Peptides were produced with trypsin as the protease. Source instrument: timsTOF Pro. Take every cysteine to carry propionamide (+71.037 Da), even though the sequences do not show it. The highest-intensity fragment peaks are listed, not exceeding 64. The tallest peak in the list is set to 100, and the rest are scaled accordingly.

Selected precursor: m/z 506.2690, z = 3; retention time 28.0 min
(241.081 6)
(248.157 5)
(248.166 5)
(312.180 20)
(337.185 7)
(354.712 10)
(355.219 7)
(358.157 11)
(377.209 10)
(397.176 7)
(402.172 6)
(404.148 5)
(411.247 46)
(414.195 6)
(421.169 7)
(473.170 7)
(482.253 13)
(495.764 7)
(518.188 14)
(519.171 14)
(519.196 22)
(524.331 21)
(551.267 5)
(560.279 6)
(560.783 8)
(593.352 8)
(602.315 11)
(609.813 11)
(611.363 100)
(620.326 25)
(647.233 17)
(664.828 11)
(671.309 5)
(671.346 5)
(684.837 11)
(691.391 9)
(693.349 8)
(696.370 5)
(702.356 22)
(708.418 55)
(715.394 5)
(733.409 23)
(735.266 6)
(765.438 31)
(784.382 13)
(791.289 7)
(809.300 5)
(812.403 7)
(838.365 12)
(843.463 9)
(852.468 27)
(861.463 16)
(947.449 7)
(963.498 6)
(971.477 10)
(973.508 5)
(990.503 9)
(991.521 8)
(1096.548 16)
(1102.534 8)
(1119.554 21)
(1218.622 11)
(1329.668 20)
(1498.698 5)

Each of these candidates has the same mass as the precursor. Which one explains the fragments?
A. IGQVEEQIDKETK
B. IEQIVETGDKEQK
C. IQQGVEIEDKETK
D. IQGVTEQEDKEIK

The answer is IGQVEEQIDKETK, option A.

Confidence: 99%
Ions assigned: 248.16 y2; 377.21 y3; 495.76 y8++; 551.27 y9-H2O++; 560.28 y9++; 560.78 y9++ iso1; 602.32 y5-H2O; 609.81 y10++; 620.33 y5; 664.83 y11-H2O++; 693.35 y12-H2O++; 702.36 y12++; 715.39 y6-H2O; 733.41 y6; 784.38 b7; 843.46 y7-H2O; 861.46 y7; 990.50 y8; 1102.53 y9-NH3; 1119.55 y9; 1218.62 y10; 1329.67 y11-NH3